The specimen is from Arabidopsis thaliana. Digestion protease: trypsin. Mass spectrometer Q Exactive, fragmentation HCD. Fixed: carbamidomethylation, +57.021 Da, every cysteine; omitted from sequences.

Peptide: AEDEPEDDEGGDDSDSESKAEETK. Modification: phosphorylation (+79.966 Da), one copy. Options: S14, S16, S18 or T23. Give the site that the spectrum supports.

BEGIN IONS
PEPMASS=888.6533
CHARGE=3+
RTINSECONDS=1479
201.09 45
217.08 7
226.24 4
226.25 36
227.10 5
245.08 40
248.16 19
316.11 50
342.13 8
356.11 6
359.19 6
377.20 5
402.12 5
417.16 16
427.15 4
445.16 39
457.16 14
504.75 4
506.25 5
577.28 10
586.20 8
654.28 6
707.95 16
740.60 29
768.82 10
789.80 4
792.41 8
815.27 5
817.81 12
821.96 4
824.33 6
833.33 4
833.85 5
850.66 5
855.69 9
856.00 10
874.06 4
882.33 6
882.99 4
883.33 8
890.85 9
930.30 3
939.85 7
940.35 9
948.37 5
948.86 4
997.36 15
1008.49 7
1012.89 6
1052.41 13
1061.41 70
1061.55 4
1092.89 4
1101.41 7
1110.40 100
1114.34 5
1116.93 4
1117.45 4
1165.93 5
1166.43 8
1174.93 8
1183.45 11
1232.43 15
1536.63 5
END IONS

For y_9^2 at 504.75 and y_9 at 1008.49, S14 gives a match and placement on S16 gives none. What is seen for y_9^2 at 504.75, y_7 at 792.41 and y_9 at 1008.49 fits S14 and does not fit S18. y_2 at 248.16, y_5 at 577.28 and y_7 at 792.41 can be matched with the modification on S14, but not with it on T23. It is on S14, making the peptide AEDEPEDDEGGDDS[+79.9663]DSESKAEETK.

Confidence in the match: high
Peak assignments:
  1110.40 y_20^2
  1061.41 y_20-98^2
  316.11 b_3
  201.09 b_2
  245.08 int(ED)
  445.16 b_4
  248.16 y_2
  417.16 a_4
  997.36 y_18^2
  1232.43 y_22^2
  457.16 int(PEDD)
  817.81 y_15^2
  1183.45 y_22-98^2
  768.82 y_15-98^2
  856.00 prec-98^3
  577.28 y_5
  940.35 y_17^2 iso1
  890.85 y_17-98^2
  1174.93 y_21^2
  586.20 int(PEDDE)
  883.33 prec-17^3 iso1
  792.41 y_7
  342.13 int(DEP)
  1101.41 y_20-18^2
  217.08 int(SE)
  939.85 y_17^2
  1008.49 y_9
  359.19 y_3-18
  882.33 y_16^2
  654.28 y_12-98^2
  1012.89 y_19-98^2
  377.20 y_3
  948.37 y_18-98^2
  506.25 y_4
  227.10 int(EP)
  1536.63 y_15-98
  427.15 b_4-18
  504.75 y_9^2
  833.33 y_16-98^2
  882.99 prec-17^3
  821.96 y_22^3